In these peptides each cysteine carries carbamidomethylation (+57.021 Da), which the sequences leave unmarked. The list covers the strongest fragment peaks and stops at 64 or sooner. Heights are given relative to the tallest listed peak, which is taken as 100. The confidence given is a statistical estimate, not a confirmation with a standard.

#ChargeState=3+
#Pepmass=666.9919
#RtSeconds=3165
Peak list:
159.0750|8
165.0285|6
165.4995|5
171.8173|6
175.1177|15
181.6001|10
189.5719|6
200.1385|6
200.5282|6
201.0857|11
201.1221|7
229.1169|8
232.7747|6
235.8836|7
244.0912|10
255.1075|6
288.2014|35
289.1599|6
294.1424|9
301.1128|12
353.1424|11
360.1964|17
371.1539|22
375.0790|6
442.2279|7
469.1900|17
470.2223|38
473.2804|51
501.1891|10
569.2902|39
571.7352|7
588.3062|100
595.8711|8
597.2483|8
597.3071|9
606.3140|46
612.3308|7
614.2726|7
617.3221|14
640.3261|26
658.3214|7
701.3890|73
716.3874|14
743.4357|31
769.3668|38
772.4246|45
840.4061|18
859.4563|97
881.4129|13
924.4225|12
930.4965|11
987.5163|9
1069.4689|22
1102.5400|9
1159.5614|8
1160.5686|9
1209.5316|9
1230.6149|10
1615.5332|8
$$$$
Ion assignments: 175.12 = y1 +R | 289.16 = y2 +N | 360.20 = y3 +A | 473.28 = y4 +L | 588.31 = y5 +D | 701.39 = y6 +I | 772.42 = y7 +A | 859.46 = y8 +S | 930.50 = y9 +A | 987.52 = y10 +G | 1102.54 = y11 +D | 1159.56 = y12 +G | 371.15 = b4 | 470.22 = b5 +V | 569.29 = b6 +V | 640.33 = b7 +A | 769.37 = b8 +E | 840.41 = b9 +A | 1069.47 = b12 +GDG | 353.14 = b4-H2O | 1209.53 = b14-H2O | 442.23 = a5 | 612.33 = a7 | 159.08 = int(AS) | 201.09 = int(AE) | 201.12 = int(EV-CO) | 229.12 = int(EV) | 244.09 = int(AGD) | 301.11 = int(AGDG) | 1160.57 = y12 13C
Leading candidate: PGSEVVAEAGDGASAIDLANR, 99%
Mods: none
Formula: C82H135N25O33
Precursor mass error: -5.8 ppm
Matched intensity: 69%
Bonds covered: 17 of 20
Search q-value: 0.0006
Peptide ends: one end was not made by the enzyme

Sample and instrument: Digest: trypsin. Fragmentation: HCD; instrument: Orbitrap Fusion Lumos.